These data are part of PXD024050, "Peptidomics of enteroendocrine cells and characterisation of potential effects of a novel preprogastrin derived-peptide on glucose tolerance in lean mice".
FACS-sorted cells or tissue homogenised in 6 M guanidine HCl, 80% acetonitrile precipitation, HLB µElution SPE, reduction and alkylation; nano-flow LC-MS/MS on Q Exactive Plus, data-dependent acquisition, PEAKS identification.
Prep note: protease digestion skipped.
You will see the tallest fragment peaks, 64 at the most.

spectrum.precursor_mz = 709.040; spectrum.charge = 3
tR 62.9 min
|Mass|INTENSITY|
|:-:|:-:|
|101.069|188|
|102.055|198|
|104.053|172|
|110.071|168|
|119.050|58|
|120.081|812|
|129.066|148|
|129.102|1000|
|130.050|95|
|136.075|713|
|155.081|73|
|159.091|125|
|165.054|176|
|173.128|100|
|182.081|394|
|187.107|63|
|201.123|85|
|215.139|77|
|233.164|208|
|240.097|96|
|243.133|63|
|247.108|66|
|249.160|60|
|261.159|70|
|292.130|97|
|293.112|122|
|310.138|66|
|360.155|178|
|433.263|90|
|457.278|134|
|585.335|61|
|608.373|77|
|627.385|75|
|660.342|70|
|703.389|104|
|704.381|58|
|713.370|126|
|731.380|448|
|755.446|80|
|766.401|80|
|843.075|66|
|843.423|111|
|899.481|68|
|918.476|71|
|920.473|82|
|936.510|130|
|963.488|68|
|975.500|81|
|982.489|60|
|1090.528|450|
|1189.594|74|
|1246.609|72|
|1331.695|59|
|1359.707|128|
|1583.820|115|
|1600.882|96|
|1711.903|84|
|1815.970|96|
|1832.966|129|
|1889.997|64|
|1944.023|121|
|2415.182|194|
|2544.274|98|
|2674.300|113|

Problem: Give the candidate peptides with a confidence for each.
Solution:
1. EIRFNAPFDVGIKLSGAQY [confident]

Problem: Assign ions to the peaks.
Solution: 102.055 (a1), 120.081 (imm(F)), 129.066 (int. GA), 136.075 (imm(Y)), 173.128 (int. LS-CO), 182.081 (y1), 201.123 (int. LS), 215.139 (a2), 243.133 (b2), 292.130 (y2-H2O), 293.112 (y2-NH3), 310.138 (y2), 360.155 (int. PFD), 660.342 (b5), 703.389 (a6), 713.370 (b6-H2O), 731.380 (b6), 766.401 (y7), 899.481 (b17-H2O^2), 936.510 (y9), 975.500 (b8), 1090.528 (b9), 1189.594 (b10), 1246.609 (b11), 1331.695 (a12), 1359.707 (b12), 1600.882 (b14), 1815.970 (b17), 1944.023 (b18)

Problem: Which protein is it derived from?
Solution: Appetite-regulating hormone (Ghrl, Q9EQX0), residues 73 to 91.